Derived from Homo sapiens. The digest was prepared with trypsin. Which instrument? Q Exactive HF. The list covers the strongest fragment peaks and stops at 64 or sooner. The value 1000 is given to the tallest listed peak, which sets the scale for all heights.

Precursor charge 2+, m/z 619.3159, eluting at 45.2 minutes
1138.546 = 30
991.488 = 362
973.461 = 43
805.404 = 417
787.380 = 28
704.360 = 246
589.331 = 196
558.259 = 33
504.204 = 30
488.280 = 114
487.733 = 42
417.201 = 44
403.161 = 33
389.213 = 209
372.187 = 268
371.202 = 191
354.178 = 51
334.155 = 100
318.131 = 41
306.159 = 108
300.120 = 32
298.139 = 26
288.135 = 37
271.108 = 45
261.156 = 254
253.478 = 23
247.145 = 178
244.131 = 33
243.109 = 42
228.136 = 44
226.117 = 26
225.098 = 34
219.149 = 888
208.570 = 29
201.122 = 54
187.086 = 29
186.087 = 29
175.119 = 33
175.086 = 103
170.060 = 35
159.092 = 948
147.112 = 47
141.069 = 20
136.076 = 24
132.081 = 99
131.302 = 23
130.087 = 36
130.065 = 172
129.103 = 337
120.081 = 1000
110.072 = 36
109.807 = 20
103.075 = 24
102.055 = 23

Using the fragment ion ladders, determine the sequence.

The precursor at m/z 619.3159 with charge 2+ has a neutral mass of 1236.617 Da.

Series: y; read from: C-terminus; start: water plus a proton (19.018):
y1 147.112: +128.094 = K
y2 261.156: +114.044 = N
y3 389.213: +128.057 = Q
y4 488.280: +99.067 = V
y5 589.331: +101.051 = T
y6 704.360: +115.029 = D
y7 805.404: +101.044 = T
y8 991.488: +186.084 = W
y9 1138.546: +147.058 = F
Remaining mass between the last y ion and MH+: 99.08 = V

The peptide comes out as VFWTDTVQNK, calculated mass 1236.614 Da.

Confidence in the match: confident, 99%
Identified fragments: y1 = 147.112, y2 = 261.156, y3 = 389.213, y4 = 488.280, y5 = 589.331, y6 = 704.360, y7 = 805.404, y8 = 991.488, y9 = 1138.546, b2 = 247.145, y1-H2O = 129.103, y1-NH3 = 130.087, y2-NH3 = 244.131, y3-H2O = 371.202, y3-NH3 = 372.187, y7-H2O = 787.380, y8-H2O = 973.461, y8-NH3^2 = 487.733, a2 = 219.149, internal TV = 201.122, internal VQ = 228.136, internal QN = 243.109, internal WT = 288.135, internal TDT-H2O = 300.120, internal FW-CO = 306.159, internal TDT = 318.131, internal FW = 334.155, internal WTD = 403.161, internal TDTV = 417.201, imm(F) = 120.081, imm(W) = 159.092